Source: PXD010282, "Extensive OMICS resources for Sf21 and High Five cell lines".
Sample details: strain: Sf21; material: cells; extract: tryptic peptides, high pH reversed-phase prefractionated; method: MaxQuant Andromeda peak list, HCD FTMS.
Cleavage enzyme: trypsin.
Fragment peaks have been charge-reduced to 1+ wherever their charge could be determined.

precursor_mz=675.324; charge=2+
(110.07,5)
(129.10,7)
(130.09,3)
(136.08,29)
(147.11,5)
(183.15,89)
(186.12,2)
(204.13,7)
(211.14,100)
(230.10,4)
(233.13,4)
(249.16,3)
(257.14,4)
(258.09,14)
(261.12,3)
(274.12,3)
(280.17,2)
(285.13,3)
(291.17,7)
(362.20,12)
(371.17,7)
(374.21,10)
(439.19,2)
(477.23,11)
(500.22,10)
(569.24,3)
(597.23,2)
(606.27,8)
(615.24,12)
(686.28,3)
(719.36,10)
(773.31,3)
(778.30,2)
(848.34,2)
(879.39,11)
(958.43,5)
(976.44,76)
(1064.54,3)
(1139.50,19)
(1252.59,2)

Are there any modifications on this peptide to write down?
Yes. To report: carbamidomethylation on C5.

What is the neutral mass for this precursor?
Taking the proton mass 1.00728 off the m/z and then multiplying by 2 gives 1348.633 Da.

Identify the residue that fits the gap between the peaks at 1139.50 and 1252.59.
Difference 113.09, in line with leucine or isoleucine (L/I) (residue mass 113.08).

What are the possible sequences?
PLYPC[Carbamidomethyl]LEDASGK [confident]

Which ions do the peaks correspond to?
211.14 is b2 | 183.15 is a2 | 976.44 is y9 | 136.08 is imm(Y) | 1139.50 is y10 | 258.09 is int. PC[Carbamidomethyl] | 615.24 is int. PC[Carbamidomethyl]LED | 362.20 is y4 | 879.39 is y8 | 477.23 is y5 | 719.36 is y7 | 500.22 is int. PC[Carbamidomethyl]LE | 374.21 is b3 | 606.27 is y6 | 371.17 is int. PC[Carbamidomethyl]L | 291.17 is y3 | 204.13 is y2 | 129.10 is y1-H2O | 958.43 is y9-H2O | 147.11 is y1 | 230.10 is int. PC[Carbamidomethyl]-CO | 233.13 is int. YP-CO | 686.28 is int. PC[Carbamidomethyl]LEDA | 130.09 is y1-NH3 | 261.12 is int. YP | 274.12 is int. C[Carbamidomethyl]L | 186.12 is y2-H2O | 1252.59 is y11